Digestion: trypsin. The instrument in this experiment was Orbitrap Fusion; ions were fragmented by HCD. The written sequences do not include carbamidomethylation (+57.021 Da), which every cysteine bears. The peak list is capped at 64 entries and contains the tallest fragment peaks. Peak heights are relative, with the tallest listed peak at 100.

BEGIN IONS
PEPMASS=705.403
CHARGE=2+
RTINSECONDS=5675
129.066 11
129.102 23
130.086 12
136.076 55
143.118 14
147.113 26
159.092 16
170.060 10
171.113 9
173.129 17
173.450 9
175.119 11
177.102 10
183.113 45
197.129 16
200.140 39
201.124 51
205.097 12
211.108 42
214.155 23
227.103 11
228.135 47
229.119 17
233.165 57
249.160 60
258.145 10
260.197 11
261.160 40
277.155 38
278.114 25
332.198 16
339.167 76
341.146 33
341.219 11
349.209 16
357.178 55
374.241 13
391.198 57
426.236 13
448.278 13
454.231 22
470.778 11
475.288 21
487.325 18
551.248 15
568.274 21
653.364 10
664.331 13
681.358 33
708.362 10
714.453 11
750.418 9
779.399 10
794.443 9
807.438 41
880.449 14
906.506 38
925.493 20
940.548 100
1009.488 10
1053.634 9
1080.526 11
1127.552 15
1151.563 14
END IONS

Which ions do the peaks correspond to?
129.10: y(1)-18, 130.09: y(1)-17, 147.11: y(1), 201.12: a(2), 211.11: b(2)-18, 229.12: b(2), 260.20: y(2), 339.17: b(3)-18, 341.15: int(PEN), 341.22: int(VQI), 357.18: b(3), 454.23: int(IPEN), 470.78: y(8)^2, 487.33: y(4), 568.27: int(PENIN), 681.36: int(PENINL), 714.45: y(6), 940.55: y(8), 1053.63: y(9)

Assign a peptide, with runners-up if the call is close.
EVQIPENINLLK
Estimated confidence: confident, 98%
Further peaks fit a co-eluting peptide: LFAAETAMEVTTK [z=2] - 261.16: b(2), 332.20: b(3), 349.21: y(3), 448.28: y(4), 708.36: y(6), 779.40: y(7), 880.45: y(8), 1009.49: y(9), 1080.53: y(10), 1151.56: y(11)